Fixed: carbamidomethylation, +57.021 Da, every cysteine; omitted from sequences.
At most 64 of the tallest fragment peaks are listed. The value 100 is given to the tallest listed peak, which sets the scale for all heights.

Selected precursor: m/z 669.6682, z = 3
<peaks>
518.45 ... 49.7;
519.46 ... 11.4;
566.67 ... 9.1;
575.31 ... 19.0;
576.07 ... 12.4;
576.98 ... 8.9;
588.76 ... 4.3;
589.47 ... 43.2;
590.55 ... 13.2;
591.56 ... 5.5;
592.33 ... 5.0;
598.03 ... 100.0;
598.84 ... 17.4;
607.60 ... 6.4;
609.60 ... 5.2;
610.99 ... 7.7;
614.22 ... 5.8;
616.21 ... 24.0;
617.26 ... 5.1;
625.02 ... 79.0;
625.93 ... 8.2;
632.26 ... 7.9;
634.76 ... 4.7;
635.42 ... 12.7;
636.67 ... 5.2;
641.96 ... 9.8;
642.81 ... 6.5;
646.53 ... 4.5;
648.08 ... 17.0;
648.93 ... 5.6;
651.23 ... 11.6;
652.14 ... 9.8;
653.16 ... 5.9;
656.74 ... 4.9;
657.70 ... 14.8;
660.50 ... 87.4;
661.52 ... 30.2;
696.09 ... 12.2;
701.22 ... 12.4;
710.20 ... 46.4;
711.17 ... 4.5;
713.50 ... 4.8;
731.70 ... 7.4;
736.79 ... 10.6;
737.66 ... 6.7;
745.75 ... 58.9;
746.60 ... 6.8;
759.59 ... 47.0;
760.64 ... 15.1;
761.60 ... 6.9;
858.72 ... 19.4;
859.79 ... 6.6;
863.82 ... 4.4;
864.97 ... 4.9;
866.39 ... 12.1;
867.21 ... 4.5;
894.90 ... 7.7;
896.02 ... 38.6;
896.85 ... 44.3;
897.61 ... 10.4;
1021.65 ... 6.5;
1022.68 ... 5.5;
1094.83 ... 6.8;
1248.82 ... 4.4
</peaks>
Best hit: FEDDKEGSLQVVAAPM(ox)VR - 99%
Modifications: oxidation on M16
Molecular formula: C86H139N23O30S
Theoretical neutral mass: 2005.9779 Da
Error: +2.4 ppm
Share of listed intensity explained: 52%
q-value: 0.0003
Precursor neutral mass: 2005.983 Da
Order taken from the database: F1-E2, D3-K5, E6-L9, P15-R18
Explained peaks:
- y4, 518.45
- y4 M+1, 519.46
- b10++, 575.31
- y5, 589.47
- y5 M+1, 590.55
- b11++, 625.02
- b5, 635.42
- y6, 660.50
- y6 M+1, 661.52
- b13-H2O++, 701.22
- b13++, 710.20
- b14++, 745.75
- y7, 759.59
- y7 M+1, 760.64
- y8 or b16-H2O++, 858.72
- y16++, 866.39
- b9, 1021.65
- b11, 1248.82

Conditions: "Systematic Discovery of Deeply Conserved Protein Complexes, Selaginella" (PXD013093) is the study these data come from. The sample comes from Selaginella moellendorffii. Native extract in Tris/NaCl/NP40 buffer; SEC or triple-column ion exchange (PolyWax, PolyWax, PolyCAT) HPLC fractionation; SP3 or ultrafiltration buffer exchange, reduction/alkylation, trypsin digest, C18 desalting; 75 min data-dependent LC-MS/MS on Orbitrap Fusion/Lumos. Sample details: run type: fraction series; material: green tissue; extract: native protein extract, size exclusion chromatography; fraction: SEC fraction 30. Protein cleavage by trypsin. For these measurements the instrument was Orbitrap Fusion Lumos. Fragment m/z values are accurate only to about 0.5.